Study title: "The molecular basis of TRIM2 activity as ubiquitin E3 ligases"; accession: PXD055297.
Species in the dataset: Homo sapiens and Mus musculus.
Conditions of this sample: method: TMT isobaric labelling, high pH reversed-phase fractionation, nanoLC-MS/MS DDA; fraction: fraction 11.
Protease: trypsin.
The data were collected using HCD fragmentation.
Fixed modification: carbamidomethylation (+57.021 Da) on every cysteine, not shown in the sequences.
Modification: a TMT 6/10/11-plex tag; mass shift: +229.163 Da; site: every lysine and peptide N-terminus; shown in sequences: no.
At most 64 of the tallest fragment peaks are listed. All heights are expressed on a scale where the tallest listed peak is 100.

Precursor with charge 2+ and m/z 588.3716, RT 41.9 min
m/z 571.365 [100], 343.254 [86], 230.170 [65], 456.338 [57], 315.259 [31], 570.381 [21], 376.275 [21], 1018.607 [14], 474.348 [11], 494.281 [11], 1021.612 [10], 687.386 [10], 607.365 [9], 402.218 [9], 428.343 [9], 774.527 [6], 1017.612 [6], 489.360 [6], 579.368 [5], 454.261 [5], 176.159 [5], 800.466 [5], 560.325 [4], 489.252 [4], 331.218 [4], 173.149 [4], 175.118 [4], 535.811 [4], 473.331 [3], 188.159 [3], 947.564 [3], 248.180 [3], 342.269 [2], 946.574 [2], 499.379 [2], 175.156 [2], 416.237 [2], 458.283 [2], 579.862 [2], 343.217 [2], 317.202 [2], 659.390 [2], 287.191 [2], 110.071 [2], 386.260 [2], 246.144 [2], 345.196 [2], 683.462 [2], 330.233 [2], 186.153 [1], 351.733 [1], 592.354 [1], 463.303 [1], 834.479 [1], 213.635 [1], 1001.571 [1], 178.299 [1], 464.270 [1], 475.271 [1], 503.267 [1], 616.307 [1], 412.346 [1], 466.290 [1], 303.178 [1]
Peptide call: GDSVVLK
Chance of being right: 0.90
Error: -3.5 ppm | Bond coverage: 5 of 6 | Neutral mass: 1174.729 Da | Order taken from the database: none
Marked peaks: {"cleaved tag": 230.170, "y1+": 376.275, "b5+": 687.386, "b2+": 402.218, "y5+": 774.527, "y2+": 489.360, "precursor-H2O++": 579.368, "b6+": 800.466, "b3+": 489.252, "precursor-NH3++": 579.862, "a5+": 659.390, "b1+": 287.191}